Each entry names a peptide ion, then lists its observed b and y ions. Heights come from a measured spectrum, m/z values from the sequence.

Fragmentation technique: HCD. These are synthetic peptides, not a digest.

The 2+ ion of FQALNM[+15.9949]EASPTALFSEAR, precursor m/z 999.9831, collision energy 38
175.119	21	y1
246.156	31	y2
276.134	100	b2
347.171	68	b3
375.199	5	y3
462.231	18	y4
496.264	2	y9^2
609.299	23	y5
722.383	15	y6
793.420	16	y7
894.468	7	y8
991.521	86	y9
1078.553	57	y10
1149.590	46	y11
1278.632	26	y12
1425.668	2	y13
1539.711	4	y14

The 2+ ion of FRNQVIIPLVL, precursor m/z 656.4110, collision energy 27
132.102	10	y1
231.170	20	y2
379.719	6	b6^2
436.261	9	b7^2
441.307	47	y4
484.787	23	b8^2
541.329	7	b9^2
554.391	6	y5
590.864	4	b10^2
645.347	4	b5
758.431	18	b6
871.515	100	b7
1081.652	47	b9
1180.720	6	b10

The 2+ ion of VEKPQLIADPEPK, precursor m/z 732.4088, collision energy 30
147.113	4	y1
229.118	9	b2
244.166	79	y2
357.213	4	b3
454.266	2	b4
470.261	100	y4
554.306	8	y10^2
582.325	2	b5
585.288	3	y5
618.353	16	y11^2
656.325	8	y6
682.875	2	y12^2
695.409	6	b6
769.409	9	y7
808.493	7	b7
879.530	2	b8
882.493	7	y8
994.557	37	b9
1010.552	3	y9
1107.604	59	y10
1220.652	8	b11
1235.699	3	y11

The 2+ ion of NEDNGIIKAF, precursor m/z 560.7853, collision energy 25
166.086	59	y1
237.123	54	y2
244.093	100	b2
359.120	26	b3
365.218	99	y3
381.729	1	y7^2
442.727	8	b8^2
473.163	12	b4
478.246	19	b9^2
478.302	56	y4
503.764	7	y9^2
530.184	11	b5
591.386	10	y5
643.268	21	b6
648.408	30	y6
756.352	19	b7
762.451	28	y7
877.478	84	y8
884.447	7	b8
955.484	16	b9
1006.520	6	y9

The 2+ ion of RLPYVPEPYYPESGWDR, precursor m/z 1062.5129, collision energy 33
175.119	100	y1
270.192	20	b2
290.146	4	y2
476.225	2	y3
530.309	8	b4
533.247	5	y4
620.279	46	y5
629.377	27	b5
635.280	3	y10^2
726.430	1	b6
748.328	2	y12^2
749.321	2	y6
797.862	2	y13^2
846.374	13	y7
855.472	47	b7
1009.437	7	y8
1115.588	7	b9
1172.501	2	y9
1269.553	41	y10
1278.652	19	b10
1398.596	2	y11
1495.649	28	y12
1504.747	16	b12
1591.779	3	b13
1594.717	3	y13
1648.801	4	b14
1854.833	10	y15
1949.907	16	b16
1967.917	7	y16

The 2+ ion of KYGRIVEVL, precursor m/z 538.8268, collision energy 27
132.102	14	y1
231.170	14	y2
292.166	3	b2
359.224	4	b6^2
360.213	2	y3
423.745	35	b7^2
459.281	37	y4
473.279	100	b8^2
505.288	2	b4
618.372	2	b5
717.441	9	b6
785.488	23	y7
846.483	27	b7
945.552	16	b8
948.551	46	y8

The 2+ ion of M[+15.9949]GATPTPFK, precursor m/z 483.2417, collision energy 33
147.113	27	y1
205.064	41	b2
276.101	25	b3
294.181	17	y2
295.171	8	y5^2
345.695	3	y6^2
377.149	8	b4
391.234	100	y3
492.282	14	y4
575.249	2	b6
589.334	43	y5
690.382	29	y6
761.419	9	y7
818.441	18	y8